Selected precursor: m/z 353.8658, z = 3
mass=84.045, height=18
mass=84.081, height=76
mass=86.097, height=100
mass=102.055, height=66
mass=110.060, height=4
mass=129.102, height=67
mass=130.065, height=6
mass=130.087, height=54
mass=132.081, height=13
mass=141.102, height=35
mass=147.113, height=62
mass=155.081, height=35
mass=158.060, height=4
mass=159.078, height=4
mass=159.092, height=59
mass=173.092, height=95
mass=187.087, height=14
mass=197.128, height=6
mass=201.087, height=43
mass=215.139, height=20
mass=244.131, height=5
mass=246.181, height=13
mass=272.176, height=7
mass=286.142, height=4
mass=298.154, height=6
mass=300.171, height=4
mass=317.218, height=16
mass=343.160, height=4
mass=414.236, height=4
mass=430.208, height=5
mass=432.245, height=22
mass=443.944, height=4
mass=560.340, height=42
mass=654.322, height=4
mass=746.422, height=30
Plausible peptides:
  AELWKDAVK: 99%
Modifications: none; Formula: C49H78N12O14; Theoretical neutral mass: 1058.5760 Da; Explained intensity: 83%; Backbone bonds with an ion: 7 of 8; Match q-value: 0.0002; Measured neutral mass: 1058.576 Da; Residues the ladder does not order: A1-E2
Fragment ions:
86.097	imm. L/I
173.092	a_2+
84.081	imm. K-NH3
129.102	y_1-H2O+
102.055	imm. E
147.113	y_1+
159.092	imm. W
130.087	y_1-NH3+
201.087	b_2+
560.340	y_5+
746.422	y_6+
432.245	y_4+
84.045	imm. E-H2O
317.218	y_3+
246.181	y_2+
272.176	internal-LW-CO
430.208	internal-WKD
244.131	internal-KD
300.171	internal-LW
286.142	internal-DAV
414.236	y_4-H2O+

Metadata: Organism(s): Microbacterium sp. Sample conditions: strain: HG3. enzyme=trypsin. Mass spectrometer: Q Exactive HF.